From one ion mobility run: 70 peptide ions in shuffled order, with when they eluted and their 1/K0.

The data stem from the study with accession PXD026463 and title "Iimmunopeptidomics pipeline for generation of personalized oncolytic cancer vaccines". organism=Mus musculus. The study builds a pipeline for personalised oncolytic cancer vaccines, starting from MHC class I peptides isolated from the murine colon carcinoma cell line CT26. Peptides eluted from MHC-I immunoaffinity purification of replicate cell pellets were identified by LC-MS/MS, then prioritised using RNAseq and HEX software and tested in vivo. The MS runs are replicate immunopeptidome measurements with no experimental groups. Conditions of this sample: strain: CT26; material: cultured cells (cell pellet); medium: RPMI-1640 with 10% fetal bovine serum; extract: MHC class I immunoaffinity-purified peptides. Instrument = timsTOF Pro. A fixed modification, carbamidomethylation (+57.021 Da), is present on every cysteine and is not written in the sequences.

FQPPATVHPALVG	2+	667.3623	20.0	0.981
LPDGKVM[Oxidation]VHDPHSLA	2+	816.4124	13.3	1.137
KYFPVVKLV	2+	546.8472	20.2	0.895
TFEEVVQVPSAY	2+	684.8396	25.1	0.969
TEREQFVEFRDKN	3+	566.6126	12.1	0.866
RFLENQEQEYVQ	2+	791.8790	16.4	1.053
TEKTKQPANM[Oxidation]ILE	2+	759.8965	11.1	1.038
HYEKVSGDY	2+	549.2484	8.9	0.910
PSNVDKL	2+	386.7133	11.7	0.747
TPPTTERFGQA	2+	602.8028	12.1	0.932
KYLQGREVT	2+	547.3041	9.1	0.892
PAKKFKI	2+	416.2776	8.9	0.812
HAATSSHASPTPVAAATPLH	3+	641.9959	11.9	0.895
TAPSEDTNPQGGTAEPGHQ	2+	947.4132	10.4	1.125
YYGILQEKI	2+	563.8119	21.0	0.918
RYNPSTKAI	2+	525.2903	9.4	0.860
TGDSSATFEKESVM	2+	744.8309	16.3	1.028
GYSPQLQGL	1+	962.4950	21.1	0.734
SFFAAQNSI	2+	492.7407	22.8	0.839
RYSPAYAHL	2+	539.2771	12.3	0.928
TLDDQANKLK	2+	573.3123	10.4	0.961
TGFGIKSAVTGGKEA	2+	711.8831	13.7	1.033
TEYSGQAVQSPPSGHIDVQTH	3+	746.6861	14.6	0.929
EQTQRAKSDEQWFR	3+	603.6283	11.2	0.865
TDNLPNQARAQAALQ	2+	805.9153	15.0	1.079
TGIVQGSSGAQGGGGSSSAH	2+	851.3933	9.8	1.059
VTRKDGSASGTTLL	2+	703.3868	11.7	1.005
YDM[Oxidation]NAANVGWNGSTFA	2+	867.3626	23.3	1.091
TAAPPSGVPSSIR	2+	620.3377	14.3	0.939
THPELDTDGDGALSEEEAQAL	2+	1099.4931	21.1	1.235
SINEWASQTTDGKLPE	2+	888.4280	19.8	1.119
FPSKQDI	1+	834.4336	16.2	1.084
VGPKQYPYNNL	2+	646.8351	15.6	0.961
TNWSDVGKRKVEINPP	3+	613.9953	16.0	0.906
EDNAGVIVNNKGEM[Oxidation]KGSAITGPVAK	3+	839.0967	13.4	1.094
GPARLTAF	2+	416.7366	15.4	0.793
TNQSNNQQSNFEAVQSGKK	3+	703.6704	9.8	0.962
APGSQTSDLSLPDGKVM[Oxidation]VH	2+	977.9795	16.8	1.201
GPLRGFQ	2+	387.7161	14.8	0.777
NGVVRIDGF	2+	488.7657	19.8	0.808
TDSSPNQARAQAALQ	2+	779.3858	11.7	1.056
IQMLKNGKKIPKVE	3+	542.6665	11.5	0.845
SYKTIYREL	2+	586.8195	14.2	0.956
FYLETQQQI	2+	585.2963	22.4	0.918
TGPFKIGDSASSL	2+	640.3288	20.1	0.954
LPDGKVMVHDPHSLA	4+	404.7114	14.7	0.788
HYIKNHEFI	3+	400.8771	11.2	0.745
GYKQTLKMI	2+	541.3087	14.2	0.894
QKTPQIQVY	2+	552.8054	16.4	0.898
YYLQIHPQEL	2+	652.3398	21.8	0.975
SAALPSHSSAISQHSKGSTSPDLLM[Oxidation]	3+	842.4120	14.5	1.020
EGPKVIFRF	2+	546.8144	19.9	0.890
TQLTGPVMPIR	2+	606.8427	19.4	0.919
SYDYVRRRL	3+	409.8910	11.2	0.734
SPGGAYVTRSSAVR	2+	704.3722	10.3	1.049
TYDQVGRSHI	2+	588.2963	10.7	0.976
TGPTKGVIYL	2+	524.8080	19.5	0.866
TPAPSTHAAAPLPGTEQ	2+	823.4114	14.5	1.074
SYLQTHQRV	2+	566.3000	9.9	0.959
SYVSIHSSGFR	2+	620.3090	13.3	0.959
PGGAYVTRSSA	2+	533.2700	10.6	0.871
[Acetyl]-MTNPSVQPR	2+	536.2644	16.6	0.871
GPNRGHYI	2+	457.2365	0.1	0.814
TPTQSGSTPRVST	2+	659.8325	10.4	0.976
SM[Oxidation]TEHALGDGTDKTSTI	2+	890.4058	12.2	1.143
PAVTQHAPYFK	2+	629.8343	13.5	0.946
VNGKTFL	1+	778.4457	17.3	1.063
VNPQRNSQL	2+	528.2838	9.0	0.856
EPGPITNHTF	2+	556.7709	15.7	0.901
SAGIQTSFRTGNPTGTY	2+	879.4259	17.2	1.087